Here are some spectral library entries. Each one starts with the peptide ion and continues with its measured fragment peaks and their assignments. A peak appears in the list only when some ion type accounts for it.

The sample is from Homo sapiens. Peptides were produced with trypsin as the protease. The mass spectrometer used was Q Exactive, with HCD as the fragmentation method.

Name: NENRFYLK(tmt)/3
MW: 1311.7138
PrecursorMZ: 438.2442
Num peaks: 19
120.081 21 immonium F
136.076 46 immonium Y
216.098 5 a2
226.082 3 b2-18
230.170 47 cleaved tag
244.093 5 b2
271.151 4 int NR
376.275 100 y1
489.359 53 y2
497.209 5 b4-17
514.238 11 b4
526.810 4 y6-17(2+)
535.321 14 y6(2+)
599.841 5 y7(2+)
633.311 4 a5
644.280 5 b5-17
652.423 11 y3
661.305 2 b5
799.491 4 y4
Posterior probability: 0.99

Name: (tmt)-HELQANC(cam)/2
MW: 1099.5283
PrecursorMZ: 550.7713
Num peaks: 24
133.043 21 immonium C(cam)
179.048 34 y1
186.087 2 int AN
230.170 28 cleaved tag
242.150 2 int LQ
276.064 15 y2-17
293.090 12 y2
314.146 2 int QAN
339.234 10 a1
347.102 2 y3-17
360.697 3 b4-17(2+)
367.229 43 b1
369.210 26 b4(2+)
396.217 3 b5-17(2+)
404.728 8 b5(2+)
468.276 12 a2
496.272 100 b2
581.359 9 a3
609.355 74 b3
709.419 9 a4
737.414 31 b4
780.458 3 a5
808.452 8 b5
922.494 3 b6
Posterior probability: 0.98

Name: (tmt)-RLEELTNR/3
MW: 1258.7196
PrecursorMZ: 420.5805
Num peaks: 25
158.092 24 y1-17
175.119 99 y1
193.639 34 b1(2+)
215.139 15 int LT
230.170 52 cleaved tag
272.135 23 y2-17
289.162 19 y2
314.702 46 b3(2+)
373.184 18 y3-17
379.224 89 b4(2+)
390.209 100 y3
414.906 29 p-17(3+)
435.765 24 b5(2+)
477.285 36 b6-18(2+)
482.329 50 b2-17
486.293 7 b6(2+)
503.295 57 y4
543.313 8 b7(2+)
611.372 55 b3-17
614.324 26 y5-18
632.337 37 y5
740.412 49 b4-17
757.441 16 b4
761.379 14 y6
874.462 14 y7
Posterior probability: 0.99